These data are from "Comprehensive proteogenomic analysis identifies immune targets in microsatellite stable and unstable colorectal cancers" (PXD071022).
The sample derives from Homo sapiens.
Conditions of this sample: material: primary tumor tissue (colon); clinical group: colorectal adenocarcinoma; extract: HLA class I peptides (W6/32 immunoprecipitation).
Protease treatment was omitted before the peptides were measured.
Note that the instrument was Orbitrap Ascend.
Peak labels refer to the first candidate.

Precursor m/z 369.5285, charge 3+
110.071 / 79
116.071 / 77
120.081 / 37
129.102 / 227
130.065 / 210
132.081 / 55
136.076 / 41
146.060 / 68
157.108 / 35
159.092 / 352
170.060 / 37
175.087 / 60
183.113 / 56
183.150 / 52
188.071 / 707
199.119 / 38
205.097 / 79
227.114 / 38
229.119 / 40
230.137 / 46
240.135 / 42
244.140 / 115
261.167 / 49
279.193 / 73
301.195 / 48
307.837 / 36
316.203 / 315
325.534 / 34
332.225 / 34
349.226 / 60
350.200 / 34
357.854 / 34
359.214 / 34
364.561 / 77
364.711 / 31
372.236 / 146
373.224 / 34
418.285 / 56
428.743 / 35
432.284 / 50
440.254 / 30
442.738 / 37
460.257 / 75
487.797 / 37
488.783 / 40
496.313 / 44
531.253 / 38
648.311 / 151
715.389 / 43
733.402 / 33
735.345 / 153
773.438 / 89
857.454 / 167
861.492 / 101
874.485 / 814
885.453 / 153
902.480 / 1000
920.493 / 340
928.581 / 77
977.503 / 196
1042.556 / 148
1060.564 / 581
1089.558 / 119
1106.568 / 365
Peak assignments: 205.097 is y1 | 648.311 is y5 | 735.345 is y6 | 244.140 is b2 | 372.236 is b3 | 230.137 is b4²⁺ | 773.438 is b7 | 902.480 is b8 | 227.114 is b2-NH3 | 350.200 is b6-NH3²⁺ | 885.453 is b8-NH3 | 442.738 is b8-H2O²⁺ | 874.485 is a8 | 1106.568 is precursor | 159.092 is imm W
Candidate peptides:
- RSKSTRGEW (0.99)
PTMs: none
Molecular formula: C46H75N17O15
Theoretical neutral mass: 1105.5629 Da
Mass error: +0.7 ppm
Cleavages seen: 5 of 8
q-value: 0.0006
Protein match: Type II iodothyronine deiodinase (DIO2, Q92813)
Protein positions: 43-51
Taxon: Homo sapiens